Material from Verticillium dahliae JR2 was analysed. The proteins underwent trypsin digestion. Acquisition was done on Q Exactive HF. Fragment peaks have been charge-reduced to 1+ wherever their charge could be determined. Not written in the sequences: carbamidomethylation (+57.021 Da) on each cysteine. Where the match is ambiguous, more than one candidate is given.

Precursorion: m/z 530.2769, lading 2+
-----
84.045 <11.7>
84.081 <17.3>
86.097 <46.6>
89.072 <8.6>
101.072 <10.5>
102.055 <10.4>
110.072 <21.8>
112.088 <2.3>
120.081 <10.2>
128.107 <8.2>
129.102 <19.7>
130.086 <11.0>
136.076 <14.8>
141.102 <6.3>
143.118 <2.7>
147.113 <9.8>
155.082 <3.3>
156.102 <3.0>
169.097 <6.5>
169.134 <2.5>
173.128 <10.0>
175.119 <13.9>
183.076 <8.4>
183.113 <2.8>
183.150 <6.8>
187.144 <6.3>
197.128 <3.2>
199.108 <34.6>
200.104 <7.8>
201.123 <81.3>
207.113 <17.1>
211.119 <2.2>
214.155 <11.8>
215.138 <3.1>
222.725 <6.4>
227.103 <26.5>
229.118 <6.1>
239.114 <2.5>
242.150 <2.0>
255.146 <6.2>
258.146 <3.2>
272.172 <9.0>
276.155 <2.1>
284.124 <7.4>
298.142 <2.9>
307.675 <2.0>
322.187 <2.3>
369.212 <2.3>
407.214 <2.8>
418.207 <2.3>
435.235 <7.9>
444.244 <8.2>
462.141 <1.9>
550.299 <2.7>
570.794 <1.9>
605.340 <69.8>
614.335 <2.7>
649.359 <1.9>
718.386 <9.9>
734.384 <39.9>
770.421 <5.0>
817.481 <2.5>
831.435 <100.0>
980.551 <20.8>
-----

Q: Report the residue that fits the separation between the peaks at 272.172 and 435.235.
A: gap=163.063; residue=tyrosine (Y); residue mass=163.063

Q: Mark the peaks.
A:
mz,ion
84.045,immonium E-H2O
86.097,immonium L/I
102.055,immonium E
112.088,immonium R-NH3
136.076,immonium Y
175.119,y1
199.108,int. PE-CO
201.123,a2
227.103,int. PE
229.118,b2
255.146,y2-NH3
272.172,y2
284.124,int. PEG
407.214,y7-H2O++
418.207,y3-NH3
435.235,y3
605.340,y5
734.384,y6
831.435,y7

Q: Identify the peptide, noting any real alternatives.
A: DIPEGLYPR, probability 0.99

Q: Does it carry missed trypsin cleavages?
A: The peptide contains none.

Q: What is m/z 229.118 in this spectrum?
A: The ion b2 accounts for m/z 229.118: the first 2 residues (DI), charge 1+.